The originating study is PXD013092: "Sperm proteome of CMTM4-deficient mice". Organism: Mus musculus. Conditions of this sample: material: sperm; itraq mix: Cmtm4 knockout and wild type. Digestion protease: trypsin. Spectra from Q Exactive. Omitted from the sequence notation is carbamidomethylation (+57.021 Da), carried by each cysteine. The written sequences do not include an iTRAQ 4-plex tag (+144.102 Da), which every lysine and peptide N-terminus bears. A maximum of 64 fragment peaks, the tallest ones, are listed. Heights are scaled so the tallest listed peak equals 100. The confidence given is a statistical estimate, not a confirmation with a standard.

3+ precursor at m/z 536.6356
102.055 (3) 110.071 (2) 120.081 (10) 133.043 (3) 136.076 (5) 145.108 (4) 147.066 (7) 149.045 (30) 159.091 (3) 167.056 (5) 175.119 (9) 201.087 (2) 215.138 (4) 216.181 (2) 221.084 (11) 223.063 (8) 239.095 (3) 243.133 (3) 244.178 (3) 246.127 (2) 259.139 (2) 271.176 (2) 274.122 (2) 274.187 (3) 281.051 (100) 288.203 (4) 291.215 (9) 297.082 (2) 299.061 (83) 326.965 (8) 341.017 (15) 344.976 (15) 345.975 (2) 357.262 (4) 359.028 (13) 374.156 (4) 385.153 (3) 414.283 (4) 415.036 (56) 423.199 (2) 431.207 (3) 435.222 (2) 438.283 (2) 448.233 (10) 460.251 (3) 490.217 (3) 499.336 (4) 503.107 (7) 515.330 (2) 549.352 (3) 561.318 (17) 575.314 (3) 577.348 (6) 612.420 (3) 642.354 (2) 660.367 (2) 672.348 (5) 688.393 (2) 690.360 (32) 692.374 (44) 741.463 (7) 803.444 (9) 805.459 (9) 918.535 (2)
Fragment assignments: {"175.119": "y1", "288.203": "y2", "448.233": "y3", "561.318": "y4", "690.360": "y5", "803.444": "y6", "244.178": "b1", "357.262": "b2", "414.283": "b3", "577.348": "b4", "692.374": "b5", "805.459": "b6", "918.535": "b7", "271.176": "y2-NH3", "431.207": "y3-NH3", "672.348": "y5-H2O", "216.181": "a1", "549.352": "a4", "102.055": "E immonium", "133.043": "C(cam) immonium", "136.076": "Y immonium", "145.108": "intact tag"}
Likeliest peptide: VLGYDLLELCLR
Est. probability: 99%
Modifications: only the fixed ones
Theoretical neutral mass: 1606.8874 Da
From protein: Malonyl-CoA-acyl carrier protein transacylase, mitochondrial (Mcat, Q8R3F5)
Position in protein: 95-106
Neutral mass: 1606.885 Da